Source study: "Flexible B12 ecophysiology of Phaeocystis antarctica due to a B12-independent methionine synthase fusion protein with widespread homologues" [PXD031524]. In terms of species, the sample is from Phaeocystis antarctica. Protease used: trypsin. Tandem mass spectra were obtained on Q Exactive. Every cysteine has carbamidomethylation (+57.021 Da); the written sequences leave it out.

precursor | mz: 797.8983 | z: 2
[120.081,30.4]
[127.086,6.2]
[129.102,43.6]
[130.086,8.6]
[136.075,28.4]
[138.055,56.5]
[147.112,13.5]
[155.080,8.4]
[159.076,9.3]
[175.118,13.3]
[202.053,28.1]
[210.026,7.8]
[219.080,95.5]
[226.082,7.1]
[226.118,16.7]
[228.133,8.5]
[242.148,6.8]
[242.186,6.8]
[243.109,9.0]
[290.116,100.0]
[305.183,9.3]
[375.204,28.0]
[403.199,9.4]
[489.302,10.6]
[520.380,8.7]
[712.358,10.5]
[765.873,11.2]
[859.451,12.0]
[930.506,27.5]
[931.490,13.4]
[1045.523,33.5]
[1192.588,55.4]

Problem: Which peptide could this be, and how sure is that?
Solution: AM[Oxidation]AIFDAANGQLASAK
Chance of being right: 99%

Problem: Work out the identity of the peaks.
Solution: 147.11 -> y1 | 305.18 -> y3 | 489.30 -> y5 | 859.45 -> y9 | 930.51 -> y10 | 1045.52 -> y11 | 1192.59 -> y12 | 219.08 -> b2 | 290.12 -> b3 | 403.20 -> b4 | 129.10 -> y1-H2O | 130.09 -> y1-NH3 | 155.08 -> b2-CH4SO | 226.12 -> b3-CH4SO | 375.20 -> a4 | 159.08 -> internal-AS | 242.15 -> internal-QL | 243.11 -> internal-ANG | 120.08 -> imm(F)

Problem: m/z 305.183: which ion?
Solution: At m/z 305.183: y3, corresponding to the last 3 residues (SAK), charge 1+.

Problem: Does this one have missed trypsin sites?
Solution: No.

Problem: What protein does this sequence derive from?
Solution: Uncharacterized protein (PANT1444_LOCUS5135, A0A7S0E9P0), residues 229 to 244.